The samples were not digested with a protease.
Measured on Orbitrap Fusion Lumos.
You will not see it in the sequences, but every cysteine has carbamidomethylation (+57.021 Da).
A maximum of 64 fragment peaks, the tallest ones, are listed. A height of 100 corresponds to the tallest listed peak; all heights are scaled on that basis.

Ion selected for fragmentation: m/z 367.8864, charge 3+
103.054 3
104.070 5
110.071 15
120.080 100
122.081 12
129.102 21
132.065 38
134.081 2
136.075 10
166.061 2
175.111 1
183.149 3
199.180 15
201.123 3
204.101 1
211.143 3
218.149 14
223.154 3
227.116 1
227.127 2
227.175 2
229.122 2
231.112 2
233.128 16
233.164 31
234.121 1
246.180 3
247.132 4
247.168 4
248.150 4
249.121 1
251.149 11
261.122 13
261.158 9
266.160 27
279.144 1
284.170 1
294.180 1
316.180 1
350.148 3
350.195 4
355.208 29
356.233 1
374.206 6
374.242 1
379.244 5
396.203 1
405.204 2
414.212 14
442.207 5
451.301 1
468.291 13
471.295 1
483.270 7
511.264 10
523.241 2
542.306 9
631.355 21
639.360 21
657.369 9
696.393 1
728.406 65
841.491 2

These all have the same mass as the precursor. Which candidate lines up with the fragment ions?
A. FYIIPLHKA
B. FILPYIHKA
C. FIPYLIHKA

Select B (FILPYIHKA). Match counts for b and y ions: 3 for A, 10 for B and 5 for C.

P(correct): 0.99
Fragment ions: 110.071 = immonium H, 120.080 = immonium F, 136.075 = immonium Y, 183.149 = int. LP-28, 199.180 = int. IL-28, 201.123 = y2-17, 211.143 = int. LP, 218.149 = y2, 223.154 = int. IH-28, 227.175 = int. IL, 233.128 = int. PY-28, 233.164 = a2, 251.149 = int. IH, 261.122 = int. PY, 261.158 = b2, 266.160 = int. HK, 316.180 = y5^2, 355.208 = y3, 356.233 = b3-18, 374.206 = int. LPY, 374.242 = b3, 379.244 = int. IHK, 414.212 = int. YIH, 468.291 = y4, 471.295 = b4, 511.264 = int. PYIH, 542.306 = int. YIHK, 631.355 = y5, 639.360 = int. PYIHK, 728.406 = y6, 841.491 = y7